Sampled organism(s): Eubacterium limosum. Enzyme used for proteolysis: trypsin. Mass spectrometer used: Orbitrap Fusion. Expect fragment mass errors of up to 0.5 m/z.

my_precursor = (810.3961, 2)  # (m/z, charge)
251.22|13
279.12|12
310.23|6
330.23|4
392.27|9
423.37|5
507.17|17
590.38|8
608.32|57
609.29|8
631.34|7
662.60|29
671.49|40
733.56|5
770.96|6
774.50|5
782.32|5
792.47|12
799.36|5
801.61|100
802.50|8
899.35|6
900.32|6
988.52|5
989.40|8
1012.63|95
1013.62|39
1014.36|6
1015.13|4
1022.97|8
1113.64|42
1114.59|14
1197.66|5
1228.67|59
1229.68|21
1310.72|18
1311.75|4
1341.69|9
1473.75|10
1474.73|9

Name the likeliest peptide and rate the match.
DYLDTPYTDLIYK
P(correct): 99%

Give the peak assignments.
251.22 = a2; 279.12 = b2; 310.23 = y2; 392.27 = b3; 423.37 = y3; 507.17 = b4; 590.38 = b5-H2O; 608.32 = b5; 609.29 = b5 M+1; 662.60 = y11-H2O^2+; 671.49 = y11^2+; 801.61 = parent-H2O^2+; 1012.63 = y8; 1013.62 = y8 M+1; 1113.64 = y9; 1114.59 = y9 M+1; 1197.66 = b10; 1228.67 = y10; 1229.68 = y10 M+1; 1310.72 = b11; 1311.75 = b11 M+1; 1341.69 = y11; 1473.75 = b12; 1474.73 = b12 M+1